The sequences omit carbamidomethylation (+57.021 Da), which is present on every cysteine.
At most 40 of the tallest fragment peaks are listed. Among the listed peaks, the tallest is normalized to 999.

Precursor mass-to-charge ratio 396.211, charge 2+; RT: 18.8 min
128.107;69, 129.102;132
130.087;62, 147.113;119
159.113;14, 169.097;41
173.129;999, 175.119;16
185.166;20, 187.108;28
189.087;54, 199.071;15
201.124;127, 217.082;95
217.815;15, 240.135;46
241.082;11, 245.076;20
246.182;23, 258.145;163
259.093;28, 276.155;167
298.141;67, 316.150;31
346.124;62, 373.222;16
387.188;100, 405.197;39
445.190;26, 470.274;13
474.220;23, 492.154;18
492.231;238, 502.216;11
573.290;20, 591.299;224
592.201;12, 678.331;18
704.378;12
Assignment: SLVSEEK
Assignment confidence: secure
Chemical formula: C33H58N8O14
Calculated monoisotopic mass: 790.4072 Da
Share of listed intensity explained: 90%
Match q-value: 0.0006
Taxon: Proteus mirabilis
Matched peaks: 147.113 is y1 | 276.155 is y2 | 405.197 is y3 | 492.231 is y4 | 591.299 is y5 | 704.378 is y6 | 201.124 is b2 | 129.102 is y1-H2O | 130.087 is y1-NH3 | 258.145 is y2-H2O | 387.188 is y3-H2O | 474.220 is y4-H2O | 573.290 is y5-H2O | 173.129 is a2 | 159.113 is int(VS-CO) | 169.097 is int(VS-H2O) | 187.108 is int(VS) | 189.087 is int(SE-CO) | 199.071 is int(SE-H2O) | 217.082 is int(SE) | 241.082 is int(EE-H2O) | 259.093 is int(EE) | 298.141 is int(VSE-H2O) | 316.150 is int(VSE) | 346.124 is int(SEE)

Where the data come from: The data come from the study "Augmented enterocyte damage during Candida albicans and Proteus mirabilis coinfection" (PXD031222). The study's record names Candida albicans and Proteus mirabilis HI4320. Recorded for this sample: strain: HI4320; medium: KBM cell culture medium; treatment: none (unconditioned medium); time: 5 h. For digestion, trypsin was used. Spectrometer: Q Exactive HF.